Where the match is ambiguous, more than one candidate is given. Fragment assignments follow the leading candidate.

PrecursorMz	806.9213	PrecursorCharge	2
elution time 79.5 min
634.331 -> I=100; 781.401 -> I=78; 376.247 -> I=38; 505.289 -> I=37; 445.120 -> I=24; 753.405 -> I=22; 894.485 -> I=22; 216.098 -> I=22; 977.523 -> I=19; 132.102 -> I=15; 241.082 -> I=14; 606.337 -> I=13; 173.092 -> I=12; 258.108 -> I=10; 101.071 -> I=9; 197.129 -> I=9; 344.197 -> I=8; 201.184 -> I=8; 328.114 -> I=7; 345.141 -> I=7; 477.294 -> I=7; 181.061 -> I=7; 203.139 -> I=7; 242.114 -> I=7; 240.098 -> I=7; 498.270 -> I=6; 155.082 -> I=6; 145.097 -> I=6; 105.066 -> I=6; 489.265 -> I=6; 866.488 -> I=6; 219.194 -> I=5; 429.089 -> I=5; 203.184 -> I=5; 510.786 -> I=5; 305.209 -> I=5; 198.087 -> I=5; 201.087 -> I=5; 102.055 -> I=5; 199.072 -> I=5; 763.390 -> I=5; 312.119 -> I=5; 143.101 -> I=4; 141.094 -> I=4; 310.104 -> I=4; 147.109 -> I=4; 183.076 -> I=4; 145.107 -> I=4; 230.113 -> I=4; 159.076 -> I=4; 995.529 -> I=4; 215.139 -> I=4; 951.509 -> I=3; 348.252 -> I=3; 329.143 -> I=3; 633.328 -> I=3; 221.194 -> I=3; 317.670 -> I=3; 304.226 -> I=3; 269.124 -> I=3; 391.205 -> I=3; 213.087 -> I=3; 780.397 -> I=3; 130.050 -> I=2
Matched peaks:
132.102	y(1) +L
203.139	y(2) +A
376.247	b(1) +[iTRAQ8plex]-A
505.289	b(2) +E
634.331	b(3) +E
781.401	b(4) +F
894.485	b(5) +L
995.529	b(6) +T
763.390	b(4)-18
977.523	b(6)-18
348.252	a(1)
477.294	a(2)
606.337	a(3)
753.405	a(4)
866.488	a(5)
145.097	int TA-28
155.082	int TA-18
159.076	int AS
173.092	int TA
183.076	int EA-18
197.129	int LT-18
198.087	int SQ-18
201.087	int EA
215.139	int LT
216.098	int SQ
230.113	int QE-28
240.098	int QE-18
258.108	int QE
329.143	int QEA
345.141	int SQE
101.071	imm(Q)
102.055	imm(E)
305.209	whole tag
ID: [iTRAQ8plex]-AEEFLTASQEAL - secure
Molecular formula: C64[13C]7H113N16[15N]O25; Precursor error: -1.1 ppm; Bonds covered: 8 of 11; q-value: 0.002; Residues whose order the peaks leave open: A7-E10

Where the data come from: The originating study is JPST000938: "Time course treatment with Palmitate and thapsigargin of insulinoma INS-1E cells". The sample material stems from Rattus rattus. Experimental condition: material: INS-1E insulinoma cells; strain: INS-1E. Enzyme used for proteolysis: trypsin. Instrument and fragmentation method: LTQ Orbitrap Velos, HCD.